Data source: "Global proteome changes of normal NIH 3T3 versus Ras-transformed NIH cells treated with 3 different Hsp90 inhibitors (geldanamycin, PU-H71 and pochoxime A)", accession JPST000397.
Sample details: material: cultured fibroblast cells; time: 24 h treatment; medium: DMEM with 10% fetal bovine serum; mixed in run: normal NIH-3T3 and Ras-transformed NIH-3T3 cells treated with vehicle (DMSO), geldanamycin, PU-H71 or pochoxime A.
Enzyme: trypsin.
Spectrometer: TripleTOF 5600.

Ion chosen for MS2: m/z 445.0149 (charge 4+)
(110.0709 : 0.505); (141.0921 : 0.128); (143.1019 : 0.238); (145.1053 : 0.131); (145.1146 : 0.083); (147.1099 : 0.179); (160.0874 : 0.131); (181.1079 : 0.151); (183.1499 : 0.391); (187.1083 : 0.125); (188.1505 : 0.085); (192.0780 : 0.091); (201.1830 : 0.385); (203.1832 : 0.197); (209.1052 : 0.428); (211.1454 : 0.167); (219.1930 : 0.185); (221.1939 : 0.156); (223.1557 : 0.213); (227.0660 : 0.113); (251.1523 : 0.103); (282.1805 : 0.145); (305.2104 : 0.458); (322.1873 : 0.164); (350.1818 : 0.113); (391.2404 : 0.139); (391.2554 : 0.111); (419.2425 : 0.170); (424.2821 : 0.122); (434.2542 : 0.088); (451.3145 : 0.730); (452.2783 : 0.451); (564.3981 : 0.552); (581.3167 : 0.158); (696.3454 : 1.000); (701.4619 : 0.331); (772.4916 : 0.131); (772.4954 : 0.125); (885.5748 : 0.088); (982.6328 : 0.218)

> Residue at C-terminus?
Lysine, written K.

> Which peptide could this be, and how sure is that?
(+304.21)-FEDVPIAHIK(+304.21) (secure, 99%)

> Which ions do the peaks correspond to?
451.31 -> y1; 564.40 -> y2; 701.46 -> y3; 772.50 -> y4; 885.57 -> y5; 982.63 -> y6; 452.28 -> b1; 581.32 -> b2; 696.35 -> b3; 424.28 -> a1; 282.18 -> int(PIA); 322.19 -> int(IAH); 110.07 -> immonium H; 305.21 -> intact tag